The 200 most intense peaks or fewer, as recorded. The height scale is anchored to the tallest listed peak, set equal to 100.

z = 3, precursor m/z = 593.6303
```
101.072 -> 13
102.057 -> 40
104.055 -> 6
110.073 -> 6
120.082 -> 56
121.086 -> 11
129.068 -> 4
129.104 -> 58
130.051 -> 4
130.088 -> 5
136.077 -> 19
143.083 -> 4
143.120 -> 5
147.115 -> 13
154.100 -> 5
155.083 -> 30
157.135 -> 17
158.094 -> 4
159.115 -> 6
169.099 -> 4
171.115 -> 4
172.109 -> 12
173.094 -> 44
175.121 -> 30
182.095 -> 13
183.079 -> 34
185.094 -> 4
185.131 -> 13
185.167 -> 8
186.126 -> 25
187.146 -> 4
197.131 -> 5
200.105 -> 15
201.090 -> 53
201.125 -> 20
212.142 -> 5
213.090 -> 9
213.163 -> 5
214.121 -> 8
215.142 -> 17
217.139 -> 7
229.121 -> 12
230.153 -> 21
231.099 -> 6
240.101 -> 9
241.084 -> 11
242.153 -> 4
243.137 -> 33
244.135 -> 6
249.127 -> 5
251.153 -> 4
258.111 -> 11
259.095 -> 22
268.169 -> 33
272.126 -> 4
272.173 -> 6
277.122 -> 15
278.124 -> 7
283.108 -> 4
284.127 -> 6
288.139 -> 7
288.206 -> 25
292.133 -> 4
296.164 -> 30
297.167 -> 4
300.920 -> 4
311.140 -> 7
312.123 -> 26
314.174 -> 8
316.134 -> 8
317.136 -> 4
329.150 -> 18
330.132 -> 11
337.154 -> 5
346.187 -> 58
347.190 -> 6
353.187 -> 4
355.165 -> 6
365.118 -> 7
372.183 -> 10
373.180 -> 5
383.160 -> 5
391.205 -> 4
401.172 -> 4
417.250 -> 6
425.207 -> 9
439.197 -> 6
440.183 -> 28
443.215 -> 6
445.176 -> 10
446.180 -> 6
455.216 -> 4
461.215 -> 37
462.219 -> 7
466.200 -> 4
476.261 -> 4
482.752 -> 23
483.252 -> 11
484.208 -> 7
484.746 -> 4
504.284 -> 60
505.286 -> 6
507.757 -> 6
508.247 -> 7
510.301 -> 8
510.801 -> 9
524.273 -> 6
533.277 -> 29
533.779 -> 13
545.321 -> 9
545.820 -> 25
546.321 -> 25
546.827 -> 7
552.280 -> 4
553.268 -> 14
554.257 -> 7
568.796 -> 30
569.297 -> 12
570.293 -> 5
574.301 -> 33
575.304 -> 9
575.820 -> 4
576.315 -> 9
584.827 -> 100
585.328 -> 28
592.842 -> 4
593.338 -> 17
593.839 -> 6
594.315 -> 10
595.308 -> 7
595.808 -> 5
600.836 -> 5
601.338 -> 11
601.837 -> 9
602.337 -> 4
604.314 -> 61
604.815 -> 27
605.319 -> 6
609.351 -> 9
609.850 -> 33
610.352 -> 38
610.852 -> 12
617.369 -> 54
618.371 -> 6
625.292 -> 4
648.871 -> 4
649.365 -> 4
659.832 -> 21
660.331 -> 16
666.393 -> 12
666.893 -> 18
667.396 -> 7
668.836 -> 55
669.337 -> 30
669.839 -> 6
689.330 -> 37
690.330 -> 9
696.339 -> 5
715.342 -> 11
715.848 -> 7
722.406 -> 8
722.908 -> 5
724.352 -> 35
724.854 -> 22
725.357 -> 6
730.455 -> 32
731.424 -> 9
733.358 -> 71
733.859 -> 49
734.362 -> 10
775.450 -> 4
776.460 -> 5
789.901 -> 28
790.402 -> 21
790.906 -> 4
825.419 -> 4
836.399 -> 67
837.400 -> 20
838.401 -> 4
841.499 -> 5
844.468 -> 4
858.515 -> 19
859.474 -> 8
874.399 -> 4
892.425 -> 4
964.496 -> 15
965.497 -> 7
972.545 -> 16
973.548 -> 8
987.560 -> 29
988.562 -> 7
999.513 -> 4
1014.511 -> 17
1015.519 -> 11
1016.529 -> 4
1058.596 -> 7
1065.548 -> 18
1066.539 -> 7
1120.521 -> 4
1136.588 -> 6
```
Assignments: 175.121 y1, 346.187 y3, 461.215 y4, 574.301 y5, 689.330 y6, 836.399 y7, 964.496 y8, 482.752 y8++, 1065.548 y9, 533.277 y9++, 1136.588 y10, 568.796 y10++, 604.314 y11++, 668.836 y12++, 733.358 y13++, 789.901 y14++, 825.419 y15++, 201.090 b2, 314.174 b3, 443.215 b4, 659.832 b12++, 158.094 y1-NH3, 524.273 y9-H2O++, 595.308 y11-H2O++, 724.352 y13-H2O++, 183.079 b2-H2O, 296.164 b3-H2O, 425.207 b4-H2O, 554.257 b5-H2O, 625.292 b6-H2O, 102.057 a1, 173.094 a2, 143.083 int. AA, 157.135 int. AI-CO, 185.131 int. AI, 201.125 int. DI-CO, 212.142 int. TK-H2O, 215.142 int. IE-CO, 229.121 int. DI, 230.153 int. TK, 231.099 int. EE-CO, 241.084 int. EE-H2O, 243.137 int. IE, 259.095 int. EE, 272.126 int. EAA, 312.123 int. EEA-H2O, 330.132 int. EEA, 372.183 int. IEE, 391.205 int. KFD, 401.172 int. EEAA, 120.082 immonium F, 121.086 immonium F isotope, 297.167 b3-H2O isotope, 347.190 y3 isotope, 462.219 y4 isotope, 483.252 y8++ isotope, 533.779 y9++ isotope, 569.297 y10++ isotope, 575.304 y5 isotope, 595.808 y11-H2O++ isotope, 604.815 y11++ isotope, 605.319 y11++ 2nd isotope, 660.331 b12++ isotope, 669.337 y12++ isotope, 669.839 y12++ 2nd isotope, 690.330 y6 isotope, 724.854 y13-H2O++ isotope, 725.357 y13-H2O++ 2nd isotope, 733.859 y13++ isotope, 734.362 y13++ 2nd isotope, 790.402 y14++ isotope, 790.906 y14++ 2nd isotope, 837.400 y7 isotope, 838.401 y7 2nd isotope, 965.497 y8 isotope
Sequence: EAIEEAATKFDIDGNR (confidence 99%)
Formula: C75H119N21O29; Monoisotopic mass: 1777.8483 Da; Precursor mass error: +11.7 ppm; Intensity explained: 52%; Measured neutral mass: 1777.869 Da; Order not shown by the fragments: G14-N15
Probable co-eluting peptide: QAEQLISEIR [z=2] - 200.105 b2, 288.206 y2, 329.150 b3, 417.250 y3, 504.284 y4, 570.293 b5, 617.369 y5, 730.455 y6, 858.515 y7, 987.560 y8, 1058.596 y9

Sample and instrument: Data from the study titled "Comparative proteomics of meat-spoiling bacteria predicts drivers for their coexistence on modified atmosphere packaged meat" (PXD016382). Sample conditions: material: bacterial cells; medium: meat simulation medium; time: exponential growth phase. Proteins were subjected to digestion with trypsin. Recorded with HCD fragmentation (instrument: Q Exactive HF-X).